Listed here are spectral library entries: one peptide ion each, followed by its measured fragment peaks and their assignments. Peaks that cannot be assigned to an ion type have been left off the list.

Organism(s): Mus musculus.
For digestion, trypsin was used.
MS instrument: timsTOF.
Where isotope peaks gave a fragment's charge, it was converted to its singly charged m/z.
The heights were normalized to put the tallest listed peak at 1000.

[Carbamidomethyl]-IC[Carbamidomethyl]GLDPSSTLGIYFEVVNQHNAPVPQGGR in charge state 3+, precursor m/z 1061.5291
218.059 | 56 <int(C[Carbamidomethyl]G)>; 226.118 | 59 <int(PQ)>; 289.161 | 38 <y3>; 303.149 | 286 <a2>; 331.143 | 424 <b2>; 388.164 | 464 <b3>; 446.169 | 357 <int(C[Carbamidomethyl]GLD)>; 473.254 | 127 <a4>; 501.249 | 109 <b4>; 514.273 | 577 <y5>
616.274 | 388 <b5>; 710.395 | 324 <y7>; 781.432 | 177 <y8>; 895.467 | 252 <y9>; 956.485 | 79 <y17²⁺>; 1032.529 | 167 <y10>; 1274.640 | 316 <y12>; 1284.160 | 401 <y24²⁺>; 1373.692 | 183 <y13>; 1472.770 | 64 <y14>
1601.812 | 115 <y15>; 1748.901 | 70 <y16>; 1911.957 | 343 <y17>; 2025.017 | 38 <y18>; 2082.049 | 271 <y19>; 2195.149 | 73 <y20>; 2550.249 | 129 <y24-NH3>; 2567.288 | 1000 <y24>; 2852.429 | 355 <y27>
Conf.: 85%